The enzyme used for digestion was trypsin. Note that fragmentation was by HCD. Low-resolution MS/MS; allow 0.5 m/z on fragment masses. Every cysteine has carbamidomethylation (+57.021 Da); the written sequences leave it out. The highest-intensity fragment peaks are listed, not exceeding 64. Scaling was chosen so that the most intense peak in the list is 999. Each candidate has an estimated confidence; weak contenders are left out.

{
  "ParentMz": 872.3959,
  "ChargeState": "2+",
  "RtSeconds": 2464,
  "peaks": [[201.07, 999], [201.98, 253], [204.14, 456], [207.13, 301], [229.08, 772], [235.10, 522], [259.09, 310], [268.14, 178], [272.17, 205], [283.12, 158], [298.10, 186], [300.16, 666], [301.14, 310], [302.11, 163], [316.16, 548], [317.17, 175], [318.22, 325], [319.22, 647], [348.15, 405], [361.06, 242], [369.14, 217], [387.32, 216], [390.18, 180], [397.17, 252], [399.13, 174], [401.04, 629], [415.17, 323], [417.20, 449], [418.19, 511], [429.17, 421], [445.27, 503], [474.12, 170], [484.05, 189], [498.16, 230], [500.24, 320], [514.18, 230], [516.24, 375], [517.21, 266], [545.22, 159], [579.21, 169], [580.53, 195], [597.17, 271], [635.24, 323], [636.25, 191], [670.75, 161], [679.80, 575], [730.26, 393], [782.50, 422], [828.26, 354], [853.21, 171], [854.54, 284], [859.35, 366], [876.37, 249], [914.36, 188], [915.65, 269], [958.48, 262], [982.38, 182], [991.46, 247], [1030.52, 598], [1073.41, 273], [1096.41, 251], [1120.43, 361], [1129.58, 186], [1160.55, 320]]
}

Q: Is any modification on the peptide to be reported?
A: No, none to report.

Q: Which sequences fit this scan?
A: SNGFELNEAFGSTADGK, 99%

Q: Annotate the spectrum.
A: [(319.22, "y(3)"), (204.14, "y(2)"), (782.50, "y(8)"), (635.24, "y(7)"), (259.09, "b(3)"), (1096.41, "y(11)"), (982.38, "y(10)"), (390.18, "y(4)"), (853.21, "y(9)")]

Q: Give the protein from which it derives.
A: Putative carboxypeptidase YodJ (yodJ, O34866), residues 197 to 213.

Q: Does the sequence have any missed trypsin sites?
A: Missed cleavages: none.

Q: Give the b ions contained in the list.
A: b3.